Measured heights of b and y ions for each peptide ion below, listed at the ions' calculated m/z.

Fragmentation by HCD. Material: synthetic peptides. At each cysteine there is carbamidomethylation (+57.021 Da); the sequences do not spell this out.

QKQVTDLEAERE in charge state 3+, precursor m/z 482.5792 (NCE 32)
148.060/2.8 [y_1]
252.624/1.7 [y_4²⁺]
257.161/2.4 [b_2]
293.171/0.7 [b_5²⁺]
304.162/13.0 [y_2]
317.146/0.2 [y_5²⁺]
350.685/3.0 [b_6²⁺]
373.688/1.5 [y_6²⁺]
385.219/6.4 [b_3]
407.227/0.7 [b_7²⁺]
433.204/19.0 [y_3]
484.288/3.0 [b_4]
504.241/100.0 [y_4]
585.336/1.4 [b_5]
633.284/82.6 [y_5]
659.336/1.0 [y_11²⁺]
700.362/11.9 [b_6]
746.368/18.8 [y_6]
813.446/1.9 [b_7]
861.395/16.0 [y_7]
942.489/0.4 [b_8]
962.443/3.6 [y_8]
1061.511/0.8 [y_9]
1189.570/0.2 [y_10]

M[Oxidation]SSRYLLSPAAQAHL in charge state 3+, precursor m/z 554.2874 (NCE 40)
132.102/91.7 [y_1]
235.075/11.1 [b_2]
269.161/100.0 [y_2]
321.139/11.8 [b_5²⁺]
340.198/53.0 [y_3]
354.195/31.3 [y_7²⁺]
397.711/6.0 [y_8²⁺]
468.257/10.7 [y_4]
478.208/19.4 [b_4]
539.294/42.2 [y_5]
592.327/7.1 [y_11²⁺]
610.331/50.6 [y_6]
641.271/20.3 [b_5]
707.383/45.5 [y_7]
754.355/38.4 [b_6]
794.416/9.6 [y_8]
867.439/15.0 [b_7]
954.471/8.3 [b_8]

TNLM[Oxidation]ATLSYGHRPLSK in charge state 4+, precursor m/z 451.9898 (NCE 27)
147.113/6.2 [y_1]
216.098/19.4 [b_2]
234.145/4.1 [y_2]
265.493/0.8 [y_7³⁺]
319.847/3.1 [y_8³⁺]
329.182/6.2 [b_3]
348.858/9.6 [y_9³⁺]
369.224/5.9 [y_6²⁺]
386.552/3.1 [y_10³⁺]
397.735/25.9 [y_7²⁺]
420.235/1.5 [y_11³⁺]
444.282/5.3 [y_4]
476.217/8.0 [b_4]
479.267/30.7 [y_8²⁺]
492.926/2.4 [y_13³⁺]
522.783/100.0 [y_9²⁺]
530.620/7.4 [y_14³⁺]
547.254/7.2 [b_5]
579.325/55.0 [y_10²⁺]
600.383/4.4 [y_5]
603.285/1.1 [b_11²⁺]
629.849/14.9 [y_11²⁺]
648.302/5.8 [b_6]
665.367/22.2 [y_12²⁺]
738.885/6.0 [y_13²⁺]
786.404/0.9 [b_14²⁺]
794.463/8.6 [y_7]
957.526/2.5 [y_8]
1044.558/1.5 [y_9]

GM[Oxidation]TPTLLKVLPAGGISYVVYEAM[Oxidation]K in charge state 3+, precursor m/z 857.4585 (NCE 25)
147.113/9.6 [y_1]
205.064/42.6 [b_2]
294.148/11.6 [y_2]
306.112/54.9 [b_3]
365.185/24.1 [y_3]
479.276/5.6 [b_9²⁺]
494.228/31.4 [y_4]
509.749/3.2 [y_8²⁺]
535.818/13.2 [b_10²⁺]
553.265/4.0 [y_9²⁺]
584.344/4.0 [b_11²⁺]
617.296/4.3 [b_6]
619.862/11.6 [b_12²⁺]
648.373/6.2 [b_13²⁺]
657.291/70.1 [y_5]
676.884/43.0 [b_14²⁺]
730.380/12.2 [b_7]
733.426/22.5 [b_15²⁺]
750.874/94.0 [y_14²⁺]
756.360/90.3 [y_6]
776.942/23.0 [b_16²⁺]
807.416/9.0 [y_15²⁺]
855.428/79.2 [y_7]
908.008/21.3 [b_18²⁺]
920.997/6.9 [y_17²⁺]
957.542/28.3 [b_19²⁺]
957.544/28.3 [b_9]
977.540/9.3 [y_18²⁺]
1018.491/50.0 [y_8]
1034.082/7.6 [y_19²⁺]
1070.628/59.7 [b_10]
1084.605/6.1 [y_20²⁺]
1105.523/100.0 [y_9]
1133.132/52.6 [y_21²⁺]
1183.656/15.5 [y_22²⁺]
1275.629/10.0 [y_11]
1332.650/18.2 [y_12]
1352.761/16.3 [b_14]
1465.845/7.7 [b_15]
1500.740/44.9 [y_14]

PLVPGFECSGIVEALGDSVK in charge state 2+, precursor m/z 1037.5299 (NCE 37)
147.113/10.2 [y_1]
211.144/100.0 [b_2]
246.181/4.6 [y_2]
310.213/11.0 [b_3]
333.213/11.9 [y_3]
407.265/2.2 [b_4]
448.240/5.1 [y_4]
505.262/20.2 [y_5]
611.355/0.8 [b_6]
618.346/12.7 [y_6]
689.383/16.2 [y_7]
818.425/14.4 [y_8]
882.927/8.0 [y_17²⁺]
917.494/18.3 [y_9]
1030.578/3.8 [y_10]
1087.599/9.9 [y_11]
1157.566/1.3 [b_11]
1174.631/9.4 [y_12]
1334.662/9.7 [y_13]
1463.705/3.9 [y_14]
1610.773/1.1 [y_15]
1667.795/3.7 [y_16]
1764.847/7.2 [y_17]